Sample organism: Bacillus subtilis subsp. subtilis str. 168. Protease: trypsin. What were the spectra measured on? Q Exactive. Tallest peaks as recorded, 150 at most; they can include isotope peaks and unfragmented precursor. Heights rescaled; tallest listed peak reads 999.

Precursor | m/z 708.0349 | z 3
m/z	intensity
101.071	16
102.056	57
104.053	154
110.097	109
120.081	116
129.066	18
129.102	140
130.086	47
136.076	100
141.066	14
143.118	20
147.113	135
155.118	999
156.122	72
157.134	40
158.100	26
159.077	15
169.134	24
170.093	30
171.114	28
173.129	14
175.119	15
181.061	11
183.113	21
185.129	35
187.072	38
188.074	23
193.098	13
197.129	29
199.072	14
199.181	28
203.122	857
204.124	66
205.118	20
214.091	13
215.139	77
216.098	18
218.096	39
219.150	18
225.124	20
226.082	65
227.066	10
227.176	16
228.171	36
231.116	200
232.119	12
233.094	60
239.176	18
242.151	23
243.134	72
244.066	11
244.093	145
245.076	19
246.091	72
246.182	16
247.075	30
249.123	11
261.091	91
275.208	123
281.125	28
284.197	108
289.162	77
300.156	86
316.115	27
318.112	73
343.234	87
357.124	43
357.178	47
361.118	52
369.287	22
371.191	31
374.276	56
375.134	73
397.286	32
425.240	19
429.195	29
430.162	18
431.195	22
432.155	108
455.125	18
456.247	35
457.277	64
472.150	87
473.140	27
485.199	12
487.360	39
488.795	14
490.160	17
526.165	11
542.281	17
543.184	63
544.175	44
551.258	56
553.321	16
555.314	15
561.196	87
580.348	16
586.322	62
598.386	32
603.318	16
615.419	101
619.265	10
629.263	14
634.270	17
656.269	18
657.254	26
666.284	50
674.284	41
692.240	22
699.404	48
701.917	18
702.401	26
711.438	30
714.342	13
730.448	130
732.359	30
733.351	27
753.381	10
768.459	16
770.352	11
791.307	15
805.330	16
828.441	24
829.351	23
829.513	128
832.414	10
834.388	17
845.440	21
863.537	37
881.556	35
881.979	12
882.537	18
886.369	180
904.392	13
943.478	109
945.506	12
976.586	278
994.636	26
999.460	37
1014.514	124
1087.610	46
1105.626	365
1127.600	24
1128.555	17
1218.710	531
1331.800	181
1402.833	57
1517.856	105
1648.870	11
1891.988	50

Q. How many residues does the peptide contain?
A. Residue count: 18.

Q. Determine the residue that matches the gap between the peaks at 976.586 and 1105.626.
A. Observed difference: 129.040. Matching residue: glutamate (E). Residue mass: 129.043.

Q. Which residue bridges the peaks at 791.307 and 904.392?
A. A residue mass of 113.084, that of leucine or isoleucine (L/I), matches the observed gap of 113.085.

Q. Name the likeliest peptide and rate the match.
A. VMENMDAIIEFVDQLVKK, 99%

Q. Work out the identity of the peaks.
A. 203.122 a2, 1218.710 y10, 1105.626 y9, 976.586 y8, 231.116 b2, 1331.800 y11, 104.053 imm(M), 244.093 int(EN), 129.102 y1-H2O, 147.113 y1, 730.448 y6, 829.513 y7, 275.208 y2, 120.081 imm(F), 432.155 int(NMDA), 1517.856 y13, 615.419 y5, 261.091 int(ME), 300.156 int(DAI), 215.139 int(IE-CO), 375.134 int(MEN), 318.112 int(MDA), 243.134 int(IE), 246.091 int(NM), 204.124 a2 iso1, 226.082 int(EN-H2O), 233.094 int(ME-CO), 1402.833 y12, 102.056 imm(E), 374.276 y3, 361.118 int(NMD), 1891.988 y16, 357.178 int(DQL), 130.086 y1-NH3, 1087.610 y9-H2O, 357.124 int(MEN-H2O), 157.134 int(AI-CO), 218.096 int(NM-CO), 487.360 y4, 187.072 int(DA), 999.460 b9-H2O, 228.171 int(VK), 185.129 int(AI), 456.247 int(VDQL), 598.386 y5-NH3, 247.075 int(MD), 199.181 int(II-CO), 242.151 int(QL), 431.195 int(MDAI), 225.124 int(IE-H2O), 701.917 y12++, 216.098 int(EN-CO), 490.160 int(ENMD), 553.321 y9++, 101.071 imm(Q), 227.176 int(II), 159.077 int(DA-CO), 791.307 b7, 488.795 y8++, 904.392 b8, 232.119 b2 iso1, 881.979 y15++

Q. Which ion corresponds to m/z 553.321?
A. m/z 553.321, ion y9++, the last 9 residues (EFVDQLVKK), charge 2+.

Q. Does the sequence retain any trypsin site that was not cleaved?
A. The enzyme failed to cut after K17, giving a count of 1.

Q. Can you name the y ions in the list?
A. y1, y2, y3, y4, y5, y6, y7, y8, y9, y10, y11, y12, y13, y15 and y16.